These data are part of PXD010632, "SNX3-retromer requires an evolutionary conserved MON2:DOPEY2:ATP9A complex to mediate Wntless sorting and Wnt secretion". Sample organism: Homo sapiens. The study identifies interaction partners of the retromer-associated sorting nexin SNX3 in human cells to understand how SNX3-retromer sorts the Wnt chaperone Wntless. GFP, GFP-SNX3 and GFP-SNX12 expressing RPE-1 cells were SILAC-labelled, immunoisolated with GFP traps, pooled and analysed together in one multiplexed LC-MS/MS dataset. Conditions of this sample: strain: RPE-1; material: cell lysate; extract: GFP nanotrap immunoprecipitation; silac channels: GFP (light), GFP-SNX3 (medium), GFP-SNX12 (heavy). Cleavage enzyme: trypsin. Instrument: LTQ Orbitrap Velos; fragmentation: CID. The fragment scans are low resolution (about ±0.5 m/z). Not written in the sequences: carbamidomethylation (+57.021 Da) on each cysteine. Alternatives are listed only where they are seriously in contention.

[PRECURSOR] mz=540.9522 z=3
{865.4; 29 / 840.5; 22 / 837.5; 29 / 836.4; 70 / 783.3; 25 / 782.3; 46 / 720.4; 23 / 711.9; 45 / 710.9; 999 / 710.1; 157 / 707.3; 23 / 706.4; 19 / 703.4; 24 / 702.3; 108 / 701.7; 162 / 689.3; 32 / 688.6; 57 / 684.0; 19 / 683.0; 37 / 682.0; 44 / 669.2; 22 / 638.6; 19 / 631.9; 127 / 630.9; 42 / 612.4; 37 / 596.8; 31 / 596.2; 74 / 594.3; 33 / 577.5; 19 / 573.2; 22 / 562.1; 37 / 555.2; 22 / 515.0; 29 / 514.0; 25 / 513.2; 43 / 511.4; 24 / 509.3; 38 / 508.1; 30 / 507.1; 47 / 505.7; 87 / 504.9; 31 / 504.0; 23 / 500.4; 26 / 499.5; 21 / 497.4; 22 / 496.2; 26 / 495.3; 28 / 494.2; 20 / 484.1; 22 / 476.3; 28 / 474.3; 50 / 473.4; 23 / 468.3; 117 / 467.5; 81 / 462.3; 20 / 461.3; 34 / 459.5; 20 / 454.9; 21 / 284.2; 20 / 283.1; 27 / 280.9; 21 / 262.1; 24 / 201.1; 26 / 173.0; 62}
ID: SIGTANR(+10.01)PMGAGEALR(+10.01) (confidence 0.98)
Mods: a heavy SILAC label on R7 and a heavy SILAC label on R16
Chemical formula: C53[13C]12H113N15[15N]8O22S
Precursor mass error: +1.9 ppm
Matched intensity: 44%
Bonds covered: 3 of 15
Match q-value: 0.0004
Measured neutral mass: 1619.835 Da
Peak identities:
201.1 → b2
468.3 → y14-H2O³⁺
555.2 → y5
631.9 → y12²⁺
702.3 → y14-NH3²⁺ or y14-H2O²⁺
710.1 → b15-H2O²⁺ or b7
710.9 → y14²⁺